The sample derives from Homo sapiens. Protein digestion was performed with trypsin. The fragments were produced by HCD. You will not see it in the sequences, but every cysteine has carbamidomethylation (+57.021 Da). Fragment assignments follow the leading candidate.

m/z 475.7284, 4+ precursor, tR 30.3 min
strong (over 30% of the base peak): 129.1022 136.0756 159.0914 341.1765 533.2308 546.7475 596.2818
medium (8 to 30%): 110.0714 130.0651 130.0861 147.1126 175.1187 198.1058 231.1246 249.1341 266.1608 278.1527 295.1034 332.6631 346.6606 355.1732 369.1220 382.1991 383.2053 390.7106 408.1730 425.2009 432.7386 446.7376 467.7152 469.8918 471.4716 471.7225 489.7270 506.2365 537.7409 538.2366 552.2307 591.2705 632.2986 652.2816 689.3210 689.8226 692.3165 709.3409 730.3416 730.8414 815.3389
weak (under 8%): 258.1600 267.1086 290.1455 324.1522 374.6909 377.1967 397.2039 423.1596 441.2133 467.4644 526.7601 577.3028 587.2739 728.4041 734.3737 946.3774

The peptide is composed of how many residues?
Residues: 14.

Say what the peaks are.
m/z 147.1126: y1 +K
m/z 278.1527: y2 +M
m/z 441.2133: y3 +Y
m/z 734.3737: y5 +RH
m/z 425.2009: y6^2+ +D
m/z 489.7270: y7^2+ +E
m/z 546.7475: y8^2+ +N
m/z 596.2818: y9^2+ +V
m/z 689.3210: y10^2+ +W
m/z 591.2705: y13^3+ +HEQ
m/z 266.1608: b2 +KH
m/z 198.1058: b3^2+ +E
m/z 709.3409: b5 +QW
m/z 355.1732: b5^2+
m/z 730.3416: b11^2+
m/z 129.1022: y1-H2O
m/z 130.0861: y1-NH3
m/z 537.7409: y8-H2O^2+
m/z 538.2366: y8-NH3^2+
m/z 587.2739: y9-H2O^2+
m/z 249.1341: b2-NH3
m/z 377.1967: b3-H2O
m/z 506.2365: b4-NH3
m/z 692.3165: b5-NH3
m/z 346.6606: b5-NH3^2+
m/z 471.4716: parent-NH3^4+
m/z 267.1086: int HE
m/z 110.0714: Imm-H
m/z 136.0756: Imm-Y
m/z 159.0914: Imm-W
m/z 471.7225: parent-NH3^4+ 13C
m/z 689.8226: y10^2+ 13C
m/z 730.8414: b11^2+ 13C

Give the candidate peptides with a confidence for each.
KHEQWVNEDRHYMK - secure

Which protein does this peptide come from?
Mitotic checkpoint serine/threonine-protein kinase BUB1 (BUB1, O43683), residues 264 to 277.

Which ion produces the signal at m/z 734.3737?
The ion at m/z 734.3737 is y5, corresponding to the last 5 residues (RHYMK), charge 1+.